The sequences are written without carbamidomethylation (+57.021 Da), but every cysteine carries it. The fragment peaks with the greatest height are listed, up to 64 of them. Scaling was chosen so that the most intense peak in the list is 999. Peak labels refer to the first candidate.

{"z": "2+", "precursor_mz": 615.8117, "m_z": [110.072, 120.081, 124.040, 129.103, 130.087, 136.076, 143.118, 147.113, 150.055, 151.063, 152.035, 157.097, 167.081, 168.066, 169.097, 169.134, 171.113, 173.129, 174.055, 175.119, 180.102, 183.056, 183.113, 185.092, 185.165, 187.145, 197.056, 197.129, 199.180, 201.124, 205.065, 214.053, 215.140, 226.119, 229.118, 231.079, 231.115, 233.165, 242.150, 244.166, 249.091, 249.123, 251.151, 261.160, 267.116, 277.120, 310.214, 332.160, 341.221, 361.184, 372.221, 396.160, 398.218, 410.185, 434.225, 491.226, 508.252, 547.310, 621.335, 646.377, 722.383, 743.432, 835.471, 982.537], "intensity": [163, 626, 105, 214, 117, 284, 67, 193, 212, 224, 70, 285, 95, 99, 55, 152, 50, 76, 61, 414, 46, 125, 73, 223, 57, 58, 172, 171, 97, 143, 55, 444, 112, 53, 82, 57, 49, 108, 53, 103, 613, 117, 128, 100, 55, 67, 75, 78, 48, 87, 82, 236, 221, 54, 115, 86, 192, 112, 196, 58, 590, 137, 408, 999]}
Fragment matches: 175.119 = y(1), 361.184 = y(3), 508.252 = y(4), 621.335 = y(5), 722.383 = y(6), 835.471 = y(7), 982.537 = y(8), 249.091 = b(2), 396.160 = b(3), 185.092 = b(2)-64, 231.079 = b(2)-18, 332.160 = b(3)-64, 187.145 = int(LT-28), 197.129 = int(LT-18), 215.140 = int(LT), 233.165 = int(FL-28), 261.160 = int(FL), 120.081 = imm(F)
Candidate: TM(+15.99)FLTLFGER
Match confidence: confident, 99%
Could also be: -
Mods: oxidation on M2; Monoisotopic mass: 1229.6114 Da; Intensity explained: 49%; Cleavages seen: 7 of 9; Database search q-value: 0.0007; From protein: Myosin regulatory light chain sqh (LOC118274584, A0A2H1W6X1); Position in protein: 86-95; Taxon: Spodoptera frugiperda; Measured neutral mass: 1229.609 Da; Order not fixed by the main ion series: T1-M2, G8-E9

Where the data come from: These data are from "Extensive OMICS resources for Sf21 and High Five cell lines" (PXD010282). Species in the dataset: Spodoptera frugiperda and Trichoplusia ni. The sample: strain: Sf21; material: cells; extract: tryptic peptides, high pH reversed-phase prefractionated; method: MaxQuant Andromeda peak list, HCD FTMS. The protein sample was treated with trypsin for digestion. Charge deconvolution was applied to those fragments whose charge was readable.